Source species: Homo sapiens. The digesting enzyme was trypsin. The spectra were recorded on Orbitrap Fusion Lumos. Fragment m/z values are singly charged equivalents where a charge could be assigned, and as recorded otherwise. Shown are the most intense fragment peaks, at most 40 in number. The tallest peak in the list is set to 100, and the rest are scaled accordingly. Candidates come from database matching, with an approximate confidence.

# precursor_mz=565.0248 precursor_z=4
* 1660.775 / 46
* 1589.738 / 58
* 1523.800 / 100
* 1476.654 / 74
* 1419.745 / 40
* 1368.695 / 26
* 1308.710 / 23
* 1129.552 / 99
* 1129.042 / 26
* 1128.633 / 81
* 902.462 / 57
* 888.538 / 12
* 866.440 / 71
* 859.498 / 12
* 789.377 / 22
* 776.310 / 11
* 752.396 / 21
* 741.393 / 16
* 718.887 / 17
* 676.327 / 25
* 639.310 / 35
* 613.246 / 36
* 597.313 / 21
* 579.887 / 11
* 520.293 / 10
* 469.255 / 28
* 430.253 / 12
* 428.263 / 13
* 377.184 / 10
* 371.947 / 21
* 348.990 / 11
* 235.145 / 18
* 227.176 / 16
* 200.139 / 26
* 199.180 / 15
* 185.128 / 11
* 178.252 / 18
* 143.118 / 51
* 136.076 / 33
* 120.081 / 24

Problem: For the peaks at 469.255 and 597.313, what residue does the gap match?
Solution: Measured gap 128.058 versus residue mass 128.059: a match to glutamine (Q).

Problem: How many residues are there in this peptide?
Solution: Length: 17 residues.

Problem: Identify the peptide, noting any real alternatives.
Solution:
1. R[Label:13C(6)15N(4)]SDEDYLYR[Label:13C(6)15N(4)]EELAQFHR[Label:13C(6)15N(4)], 99%

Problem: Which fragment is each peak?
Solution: 120.08 (imm(F)), 136.08 (imm(Y)), 185.13 (y_1), 469.26 (y_3), 597.31 (y_4), 613.25 (b_5), 741.39 (y_11++), 776.31 (b_6), 1129.04 (p++), 1368.70 (y_10), 1476.65 (b_11), 1589.74 (b_12), 1660.78 (b_13)

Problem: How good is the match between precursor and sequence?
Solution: The calculated m/z is 565.0248, so the error is 0.0 ppm.

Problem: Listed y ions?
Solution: y1, y3, y4, y10 and y11.

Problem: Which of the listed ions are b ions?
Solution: b5, b6, b11, b12 and b13.